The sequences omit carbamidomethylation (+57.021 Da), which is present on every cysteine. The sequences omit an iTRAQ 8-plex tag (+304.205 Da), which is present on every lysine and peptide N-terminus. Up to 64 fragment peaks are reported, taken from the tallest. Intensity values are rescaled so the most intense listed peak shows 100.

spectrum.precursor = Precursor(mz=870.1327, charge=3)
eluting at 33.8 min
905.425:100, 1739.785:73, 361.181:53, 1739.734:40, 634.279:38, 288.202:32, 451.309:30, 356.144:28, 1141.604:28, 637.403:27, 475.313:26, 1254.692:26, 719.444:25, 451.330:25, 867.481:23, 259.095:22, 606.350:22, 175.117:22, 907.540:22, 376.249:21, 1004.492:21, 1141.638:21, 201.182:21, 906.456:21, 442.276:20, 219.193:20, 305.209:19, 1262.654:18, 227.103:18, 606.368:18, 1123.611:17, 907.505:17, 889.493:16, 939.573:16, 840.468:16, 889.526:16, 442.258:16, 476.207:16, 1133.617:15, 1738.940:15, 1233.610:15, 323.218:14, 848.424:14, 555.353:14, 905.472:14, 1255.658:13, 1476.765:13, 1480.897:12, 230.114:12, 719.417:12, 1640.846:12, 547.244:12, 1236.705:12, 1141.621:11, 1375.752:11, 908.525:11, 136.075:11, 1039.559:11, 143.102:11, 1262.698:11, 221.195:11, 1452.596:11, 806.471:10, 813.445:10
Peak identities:
  451.309 y1
  637.403 y2
  867.481 y4
  1039.559 y6
  1255.658 y8
  442.276 b1
  555.353 b2
  939.573 b6
  1141.621 b8
  1254.692 b9
  1123.611 b8-H2O
  1236.705 b9-H2O
Candidate: HIGIDVN[Deamidated]SIVSEATTEWK
Conf.: probable
Mods: deamidation on N7 | Chemical formula: C102[13C]14H186N28[15N]2O37 | Precursor mass error: -9.3 ppm | Explained intensity: 17% | Backbone bonds with an ion: 10 of 17 | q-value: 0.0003 | Source protein: Legume lectin domain-containing protein (Ahy_B09g098661, A0A444XRU7) | Protein positions: 175-192 | Order not fixed by the main ion series: G3-V6, N7-S8, S11-E12, A13-T14, T15-E16

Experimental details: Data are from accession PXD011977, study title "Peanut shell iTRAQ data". This sample is of Arachis hypogaea origin. Conditions of this sample: run type: fraction series; material: shell; extract: high-pH reversed-phase peptide fraction; itraq channels: mixed treatment conditions. Peptides were produced with trypsin as the protease. The instrument in this experiment was TripleTOF 5600.